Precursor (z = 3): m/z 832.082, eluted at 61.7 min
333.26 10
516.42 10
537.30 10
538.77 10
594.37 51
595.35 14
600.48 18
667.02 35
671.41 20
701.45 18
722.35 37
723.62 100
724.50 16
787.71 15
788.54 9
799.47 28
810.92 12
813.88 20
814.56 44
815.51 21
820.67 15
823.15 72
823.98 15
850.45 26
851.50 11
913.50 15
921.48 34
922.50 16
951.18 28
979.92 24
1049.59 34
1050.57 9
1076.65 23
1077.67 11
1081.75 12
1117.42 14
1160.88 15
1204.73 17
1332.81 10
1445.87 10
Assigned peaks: 333.26 y3 +ASR, 537.30 y5 +GM[+15.9949], 594.37 y6 +G, 722.35 y7 +Q, 850.45 y8 +Q, 921.48 y9 +A, 1049.59 y10 +Q, 600.48 b3 +[+229.1629]-EQI, 671.41 b4 +A, 799.47 b5 +Q, 913.50 b6 +N, 1076.65 b7 +Y, 1204.73 b8 +Q, 1332.81 b9 +Q, 667.02 b9++, 1445.87 b10 +L, 723.62 b10++, 787.71 b11++ +Q, 823.15 b12++ +A, 951.18 b14++ +QQ, 979.92 b15++ +G, 1081.75 b17++ +GM[+15.9949], 1117.42 b18++ +A, 1160.88 b19++ +S, 516.42 y10-H2O++, 595.35 y6 isotope, 851.50 y8 isotope, 922.50 y9 isotope, 1050.57 y10 isotope, 1077.67 b7 isotope
First choice: [+229.1629]-EQIAQNYQQLQAQQGGM[+15.9949]ASR (99%)
Mods: a TMT 6/10/11-plex tag on the N-terminus and oxidation on M17; Molecular formula: C100[13C]4H169N32[15N]O36S; Bond coverage: 16 of 19; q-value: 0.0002; Neutral mass: 2493.224 Da

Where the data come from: Sampled organism(s): Synechococcus elongatus PCC 7942 = FACHB-805. Digestion: trypsin. The mass spectrometer used was Orbitrap Fusion Lumos, with CID as the fragmentation method. Fragment tolerance: 0.5 m/z.